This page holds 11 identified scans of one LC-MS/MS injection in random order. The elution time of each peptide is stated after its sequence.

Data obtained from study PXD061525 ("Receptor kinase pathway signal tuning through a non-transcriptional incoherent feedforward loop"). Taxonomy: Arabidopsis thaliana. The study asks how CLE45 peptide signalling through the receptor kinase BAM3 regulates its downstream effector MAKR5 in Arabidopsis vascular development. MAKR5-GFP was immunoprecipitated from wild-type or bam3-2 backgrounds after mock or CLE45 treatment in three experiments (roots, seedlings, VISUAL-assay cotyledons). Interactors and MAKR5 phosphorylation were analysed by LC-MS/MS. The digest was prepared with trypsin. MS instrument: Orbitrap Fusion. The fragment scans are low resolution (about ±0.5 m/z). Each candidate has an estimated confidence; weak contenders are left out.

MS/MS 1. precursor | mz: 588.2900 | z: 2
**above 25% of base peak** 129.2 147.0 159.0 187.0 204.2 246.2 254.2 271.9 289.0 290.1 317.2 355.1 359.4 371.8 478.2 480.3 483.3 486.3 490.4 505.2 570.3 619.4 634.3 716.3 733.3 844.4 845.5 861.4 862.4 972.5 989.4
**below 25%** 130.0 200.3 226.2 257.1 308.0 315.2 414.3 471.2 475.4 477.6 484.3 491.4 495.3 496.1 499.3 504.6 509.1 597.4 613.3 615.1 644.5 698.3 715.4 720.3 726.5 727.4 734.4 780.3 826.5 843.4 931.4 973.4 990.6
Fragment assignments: 147.0 is y1 +K | 246.2 is y2 +V | 359.4 is y3 +I | 490.4 is y4 +M | 619.4 is y5 +E | 733.3 is y6 +N | 861.4 is y7 +Q | 989.4 is y8 +Q | 495.3 is y8^2 | 187.0 is b2 +DA | 315.2 is b3 +Q | 129.2 is y1-18 | 715.4 is y6-18 | 843.4 is y7-18 | 972.5 is y8-17 | 159.0 is a2 | 734.4 is y6+i | 862.4 is y7+i | 990.6 is y8+i
Interpretation: DAQQNEMIVK
Posterior probability: 99%
Next best: none
Retention time: 31.3 min

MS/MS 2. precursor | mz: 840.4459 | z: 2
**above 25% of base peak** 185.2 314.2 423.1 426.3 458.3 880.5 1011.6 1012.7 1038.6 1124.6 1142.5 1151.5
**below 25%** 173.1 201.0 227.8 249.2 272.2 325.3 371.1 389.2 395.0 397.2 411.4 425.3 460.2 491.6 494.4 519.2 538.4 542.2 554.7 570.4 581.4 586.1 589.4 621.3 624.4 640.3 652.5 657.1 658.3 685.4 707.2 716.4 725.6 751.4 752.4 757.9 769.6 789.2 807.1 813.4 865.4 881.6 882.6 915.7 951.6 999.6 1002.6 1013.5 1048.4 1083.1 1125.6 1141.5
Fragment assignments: 423.1 is y3 +YLK | 494.4 is y4 +A | 397.2 is y7^2 +DIA | 880.5 is y8 +S | 1011.6 is y9 +M | 1124.6 is y10 +I | 185.2 is b2 +LA | 1002.6 is b9 | 538.4 is b5-18 | 881.6 is y8+i | 1012.7 is y9+i | 1125.6 is y10+i
Interpretation: LAANWIMSDIAAYLK
Posterior probability: 99%
Next best: none
Retention time: 53.2 min

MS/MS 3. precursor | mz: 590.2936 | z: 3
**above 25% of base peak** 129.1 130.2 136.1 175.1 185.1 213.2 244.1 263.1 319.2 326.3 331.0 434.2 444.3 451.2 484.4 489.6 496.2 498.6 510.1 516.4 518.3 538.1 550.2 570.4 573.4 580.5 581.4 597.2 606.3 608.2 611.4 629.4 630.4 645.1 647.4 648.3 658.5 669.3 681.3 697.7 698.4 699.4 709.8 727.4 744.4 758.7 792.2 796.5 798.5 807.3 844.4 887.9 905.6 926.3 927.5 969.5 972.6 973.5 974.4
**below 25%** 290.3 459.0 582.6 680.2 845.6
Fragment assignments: 319.2 is y3 +DGK | 434.2 is y4 +D | 597.2 is y5 +Y | 698.4 is y6 +T | 926.3 is y8 +EV | 518.3 is b4 | 647.4 is b5 +E | 744.4 is b6 +P | 972.6 is b8 +VE | 129.1 is y1-18 | 680.2 is y6-18 | 629.4 is b5-18 | 136.1 is imm(Y) | 630.4 is b5-18+i | 648.3 is b5+i | 927.5 is y8+i | 973.5 is b8+i
Interpretation: KFEIEPVEVTYDDGK
Posterior probability: 99%
Next best: none
Retention time: 41.8 min

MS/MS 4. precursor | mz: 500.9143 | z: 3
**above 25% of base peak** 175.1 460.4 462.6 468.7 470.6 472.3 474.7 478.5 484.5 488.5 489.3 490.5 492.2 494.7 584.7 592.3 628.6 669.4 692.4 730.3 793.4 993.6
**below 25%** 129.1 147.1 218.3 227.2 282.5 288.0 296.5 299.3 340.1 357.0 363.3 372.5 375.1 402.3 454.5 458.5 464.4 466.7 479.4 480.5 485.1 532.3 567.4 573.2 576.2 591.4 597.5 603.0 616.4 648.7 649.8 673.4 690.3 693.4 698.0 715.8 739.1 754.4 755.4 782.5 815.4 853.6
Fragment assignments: 147.1 is y1 +K | 363.3 is y3 +SE | 492.2 is y4 +E | 591.4 is y5 +V | 692.4 is y6 +T | 793.4 is y7 +T | 993.6 is y9 +SI | 693.4 is y6+i
Interpretation: ANQGHSITTVESEK
Posterior probability: 99%
Next best: none
Retention time: 26.8 min

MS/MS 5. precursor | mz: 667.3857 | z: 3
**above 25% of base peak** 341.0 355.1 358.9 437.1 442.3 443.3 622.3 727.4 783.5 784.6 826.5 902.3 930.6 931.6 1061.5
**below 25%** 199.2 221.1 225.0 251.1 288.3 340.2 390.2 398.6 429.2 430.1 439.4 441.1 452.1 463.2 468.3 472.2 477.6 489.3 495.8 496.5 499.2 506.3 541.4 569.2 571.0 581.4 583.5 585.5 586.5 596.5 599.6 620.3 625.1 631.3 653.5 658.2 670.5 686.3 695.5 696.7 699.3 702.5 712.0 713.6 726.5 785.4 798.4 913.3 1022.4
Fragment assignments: 442.3 is y4 | 541.4 is y5 +V | 726.5 is y7 +GQ | 783.5 is y8 +G | 930.6 is y9 +F | 1061.5 is y10 +M | 340.2 is b3 +ILL | 468.3 is b4 +Q | 727.4 is b7 +MGA | 826.5 is b8 +V | 581.4 is b5-18 | 199.2 is a2 | 443.3 is y4+i | 784.6 is y8+i | 931.6 is y9+i
Interpretation: ILLQMGAVLMFGGQVPVVK
Posterior probability: 99%
Next best: none
Retention time: 52.9 min

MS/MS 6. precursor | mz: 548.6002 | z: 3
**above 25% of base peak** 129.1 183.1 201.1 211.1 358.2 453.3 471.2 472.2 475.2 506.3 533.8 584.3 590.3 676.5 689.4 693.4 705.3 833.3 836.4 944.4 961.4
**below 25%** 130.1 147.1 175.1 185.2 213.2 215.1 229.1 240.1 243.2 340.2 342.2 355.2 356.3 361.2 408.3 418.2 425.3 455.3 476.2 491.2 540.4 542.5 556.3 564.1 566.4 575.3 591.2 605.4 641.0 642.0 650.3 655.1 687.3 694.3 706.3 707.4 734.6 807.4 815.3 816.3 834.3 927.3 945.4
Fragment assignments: 175.1 is y1 +R | 361.2 is y3 +GE | 418.2 is y4 +G | 475.2 is y5 +G | 590.3 is y6 +D | 705.3 is y7 +D | 833.3 is y8 +Q | 961.4 is y9 +Q | 229.1 is b2 +EV | 358.2 is b3 +E | 471.2 is b4 +I | 584.3 is b5 +L | 816.3 is y8-17 | 211.1 is b2-18 | 340.2 is b3-18 | 201.1 is a2 | 556.3 is a5 | 476.2 is y5+i | 591.2 is y6+i | 706.3 is y7+i | 834.3 is y8+i
Interpretation: EVEILVQQDDGGGER
Posterior probability: 99%
Next best: none
Retention time: 37.6 min

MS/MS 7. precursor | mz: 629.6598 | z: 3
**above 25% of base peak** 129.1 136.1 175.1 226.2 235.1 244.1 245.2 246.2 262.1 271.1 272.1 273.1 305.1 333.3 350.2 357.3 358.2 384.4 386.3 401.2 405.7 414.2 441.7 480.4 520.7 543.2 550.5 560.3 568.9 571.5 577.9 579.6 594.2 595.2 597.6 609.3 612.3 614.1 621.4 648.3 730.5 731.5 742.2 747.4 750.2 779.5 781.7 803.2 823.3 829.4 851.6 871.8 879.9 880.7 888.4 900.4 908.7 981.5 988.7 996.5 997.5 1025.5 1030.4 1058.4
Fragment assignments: 175.1 is y1 +R | 333.3 is y3 +SA | 560.3 is y5 +NL | 730.5 is y7 +VA | 829.4 is y8 +V | 900.4 is y9 +A | 779.5 is y15^2 | 823.3 is y16^2 +S | 851.6 is y17^2 +G | 879.9 is y18^2 +G | 908.7 is y19^2 +G | 129.1 is b2 +AG | 888.4 is b10 | 1058.4 is b12 +VA | 579.6 is b13^2 +V | 731.5 is y7+i
Interpretation: AGGGSGTDREVAVVANLSAR
Posterior probability: 99%
Next best: none
Retention time: 37.6 min

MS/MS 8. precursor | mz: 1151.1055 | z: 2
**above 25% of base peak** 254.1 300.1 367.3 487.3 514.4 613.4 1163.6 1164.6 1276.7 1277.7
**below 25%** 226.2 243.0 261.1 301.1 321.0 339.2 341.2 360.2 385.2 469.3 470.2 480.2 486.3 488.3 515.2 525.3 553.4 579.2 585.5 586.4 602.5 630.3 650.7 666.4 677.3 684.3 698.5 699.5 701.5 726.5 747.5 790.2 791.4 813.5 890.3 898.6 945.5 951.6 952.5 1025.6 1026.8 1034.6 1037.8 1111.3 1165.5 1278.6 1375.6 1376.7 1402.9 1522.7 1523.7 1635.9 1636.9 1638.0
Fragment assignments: 261.1 is y2 +NK | 487.3 is y4 +PE | 602.5 is y5 +D | 701.5 is y6 +V | 951.6 is y8 +SY | 1163.6 is y10 +PD | 1276.7 is y11 +L | 1375.6 is y12 +V | 1522.7 is y13 +F | 1635.9 is y14 +L | 243.0 is b2 +LE | 300.1 is b3 +G | 666.4 is b7 | 1025.6 is b10 +LFV | 469.3 is y4-18 | 470.2 is y4-17 | 585.5 is y5-17 | 684.3 is y6-17 | 385.2 is a4 | 898.6 is a9 | 488.3 is y4+i | 952.5 is y8+i | 1026.8 is b10+i | 1164.6 is y10+i | 1277.7 is y11+i | 1376.7 is y12+i | 1523.7 is y13+i
Interpretation: LEGLPGVLFVLPDSYVDPENK
Posterior probability: 99%
Next best: none
Retention time: 52.8 min

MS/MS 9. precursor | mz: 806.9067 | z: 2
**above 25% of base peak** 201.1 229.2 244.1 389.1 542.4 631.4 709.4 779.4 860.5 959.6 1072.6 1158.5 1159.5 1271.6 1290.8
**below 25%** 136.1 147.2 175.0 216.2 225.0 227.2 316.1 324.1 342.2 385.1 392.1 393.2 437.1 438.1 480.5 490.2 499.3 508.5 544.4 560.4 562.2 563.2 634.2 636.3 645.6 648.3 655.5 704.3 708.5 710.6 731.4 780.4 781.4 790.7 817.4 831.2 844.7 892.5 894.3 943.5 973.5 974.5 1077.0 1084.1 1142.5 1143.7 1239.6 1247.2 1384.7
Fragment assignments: 175.0 is y1 +R | 437.1 is y3 +FD | 731.4 is y5 +MY | 860.5 is y6 +E | 973.5 is y7 +I | 1158.5 is y9 +GQ | 1271.6 is y10 +L | 1384.7 is y11 +L | 229.2 is b2 +VE | 342.2 is b3 +L | 201.1 is a2 | 136.1 is imm(Y) | 1159.5 is y9+i
Interpretation: VELLGQIEMYFDR
Posterior probability: 99%
Next best: none
Retention time: 52.2 min

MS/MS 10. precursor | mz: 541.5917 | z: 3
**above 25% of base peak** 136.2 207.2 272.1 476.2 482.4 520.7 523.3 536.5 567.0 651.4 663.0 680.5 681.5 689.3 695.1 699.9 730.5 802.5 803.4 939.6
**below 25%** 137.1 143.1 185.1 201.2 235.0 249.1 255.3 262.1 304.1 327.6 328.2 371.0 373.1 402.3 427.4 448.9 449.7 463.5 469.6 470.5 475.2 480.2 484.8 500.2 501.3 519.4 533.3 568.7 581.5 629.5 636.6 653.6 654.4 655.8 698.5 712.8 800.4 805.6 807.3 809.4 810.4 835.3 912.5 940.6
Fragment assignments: 262.1 is y2 +SR | 519.4 is y4 +EQ | 689.3 is y6 +GI | 802.5 is y7 +L | 939.6 is y8 +H | 470.5 is y8^2 | 520.7 is y9^2 +T | 651.4 is y11^2 +M[Oxidation]N | 695.1 is y12^2 +S | 730.5 is y13^2 +A | 501.3 is y4-18 | 304.1 is b3-18 | 207.2 is a2 | 136.2 is imm(Y) | 803.4 is y7+i | 940.6 is y8+i
Interpretation: YASM[Oxidation]NTHLGIEQSR
Posterior probability: 99%
Next best: none
Retention time: 29.5 min

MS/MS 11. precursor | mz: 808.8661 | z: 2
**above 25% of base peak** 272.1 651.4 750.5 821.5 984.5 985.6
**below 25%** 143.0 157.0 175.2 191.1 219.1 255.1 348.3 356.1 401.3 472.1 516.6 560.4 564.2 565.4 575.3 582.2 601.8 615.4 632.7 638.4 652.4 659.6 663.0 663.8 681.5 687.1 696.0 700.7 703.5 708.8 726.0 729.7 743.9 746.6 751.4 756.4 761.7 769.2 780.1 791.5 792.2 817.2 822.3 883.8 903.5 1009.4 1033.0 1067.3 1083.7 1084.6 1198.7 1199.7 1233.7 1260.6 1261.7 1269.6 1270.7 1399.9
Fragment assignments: 175.2 is y1 +R | 272.1 is y2 +P | 401.3 is y3 +E | 564.2 is y4 +Y | 651.4 is y5 +S | 750.5 is y6 +V | 821.5 is y7 +A | 984.5 is y8 +Y | 1083.7 is y9 +V | 1198.7 is y10 +D | 1269.6 is y11 +A | 219.1 is b2 +SM | 348.3 is b3 +E | 157.0 is y1-18 | 255.1 is y2-17 | 756.4 is y13-18^2 | 615.4 is b6-18 | 191.1 is a2 | 652.4 is y5+i | 751.4 is y6+i | 822.3 is y7+i | 985.6 is y8+i | 1084.6 is y9+i | 1270.7 is y11+i
Interpretation: SMEADVYAVSYEPR
Posterior probability: 99%
Next best: none
Retention time: 40.3 min